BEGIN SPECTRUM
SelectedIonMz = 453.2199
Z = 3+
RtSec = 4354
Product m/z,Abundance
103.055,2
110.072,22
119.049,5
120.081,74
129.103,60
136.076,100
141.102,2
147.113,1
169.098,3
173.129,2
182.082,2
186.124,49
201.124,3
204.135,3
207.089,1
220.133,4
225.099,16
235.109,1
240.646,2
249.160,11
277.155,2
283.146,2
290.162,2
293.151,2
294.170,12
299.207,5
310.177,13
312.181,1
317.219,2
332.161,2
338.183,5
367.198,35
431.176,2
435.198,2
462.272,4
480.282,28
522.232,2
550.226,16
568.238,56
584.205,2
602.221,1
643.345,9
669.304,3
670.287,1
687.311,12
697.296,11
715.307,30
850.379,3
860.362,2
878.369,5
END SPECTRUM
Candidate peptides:
1) HSLDDFYIGKY	99%
PTMs: none; Formula: C64H88N14O19; Precursor error: +2.1 ppm; Source protein: Rho-related BTB domain-containing protein 3 (RHOBTB3, O94955); Position in protein: 176-186; Species: Homo sapiens; Neutral mass: 1356.638 Da; Order not fixed by the main ion series: H1-S2
Explained peaks:
| m/z | ion |
|---|---|
| 110.072 | immonium H |
| 120.081 | immonium F |
| 136.076 | immonium Y |
| 173.129 | int(SL-CO) |
| 182.082 | y1 |
| 186.124 | int(GK) |
| 201.124 | int(SL) |
| 207.089 | b2-H2O |
| 225.099 | b2 |
| 240.646 | y4²⁺ |
| 249.160 | int(YI-CO) |
| 277.155 | int(YI) |
| 293.151 | y2-NH3 |
| 299.207 | int(IGK) |
| 310.177 | y2 |
| 338.183 | b3 |
| 367.198 | y3 |
| 431.176 | int(SLDD) |
| 435.198 | b4-H2O |
| 462.272 | y4-H2O |
| 480.282 | y4 |
| 550.226 | b5-H2O |
| 568.238 | b5 |
| 643.345 | y5 |
| 687.311 | a6 |
| 697.296 | b6-H2O |
| 715.307 | b6 |
| 850.379 | a7 |
| 860.362 | b7-H2O |
| 878.369 | b7 |

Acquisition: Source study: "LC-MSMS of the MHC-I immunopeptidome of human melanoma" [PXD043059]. This sample is of Homo sapiens origin. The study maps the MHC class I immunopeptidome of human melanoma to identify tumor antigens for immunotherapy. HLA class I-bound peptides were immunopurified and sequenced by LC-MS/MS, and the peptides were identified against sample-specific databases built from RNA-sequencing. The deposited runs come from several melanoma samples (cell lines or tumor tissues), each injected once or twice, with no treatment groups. Sample conditions: extract: MHC class I immunoprecipitated peptides. There was no protease digestion in this experiment. Recorded on orbitrap.